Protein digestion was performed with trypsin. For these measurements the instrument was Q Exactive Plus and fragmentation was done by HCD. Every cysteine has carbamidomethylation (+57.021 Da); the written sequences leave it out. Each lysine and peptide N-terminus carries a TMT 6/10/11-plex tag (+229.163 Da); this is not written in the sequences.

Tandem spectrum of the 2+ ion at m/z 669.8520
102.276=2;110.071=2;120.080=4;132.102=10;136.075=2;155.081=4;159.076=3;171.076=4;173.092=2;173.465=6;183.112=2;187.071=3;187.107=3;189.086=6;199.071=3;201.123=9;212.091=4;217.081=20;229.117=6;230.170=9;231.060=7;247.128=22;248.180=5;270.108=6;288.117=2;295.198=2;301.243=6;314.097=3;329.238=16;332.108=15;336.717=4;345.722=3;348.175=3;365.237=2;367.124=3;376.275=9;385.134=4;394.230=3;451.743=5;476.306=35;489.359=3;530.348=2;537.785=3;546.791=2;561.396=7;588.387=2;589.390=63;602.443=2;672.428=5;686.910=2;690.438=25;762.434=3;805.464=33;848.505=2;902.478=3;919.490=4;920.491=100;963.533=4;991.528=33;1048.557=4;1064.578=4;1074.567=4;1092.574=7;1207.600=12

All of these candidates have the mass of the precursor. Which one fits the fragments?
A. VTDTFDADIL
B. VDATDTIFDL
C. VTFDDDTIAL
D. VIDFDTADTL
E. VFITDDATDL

Option E, VFITDDATDL. Series b and y, matched ions: 3 for A, 5 for B, 3 for C, 6 for D and 12 for E.

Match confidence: near certain
Peak annotations: b6 at 920.491; b3 at 589.390; b2 at 476.306; b5 at 805.464; b7 at 991.528; b4 at 690.438; y2 at 247.128; int(TD) at 217.081; b1 at 329.238; int(TDD) at 332.108; b9 at 1207.600; y1 at 132.102; whole tag at 230.170; b8 at 1092.574; a3 at 561.396; int(DD) at 231.060; int(DAT-H2O) at 270.108; int(TD-CO) at 189.086; y2-H2O at 229.117; a1 at 301.243; b4-H2O at 672.428; a7 at 963.533; imm. F at 120.080; b8-H2O at 1074.567; int(AT-H2O) at 155.081; a8 at 1064.578; b6-H2O at 902.478; y3 at 348.175; int(TD-H2O) at 199.071; int(TDD-H2O) at 314.097; int(DA) at 187.071; int(DA-CO) at 159.076; int(DAT) at 288.117; int(AT) at 173.092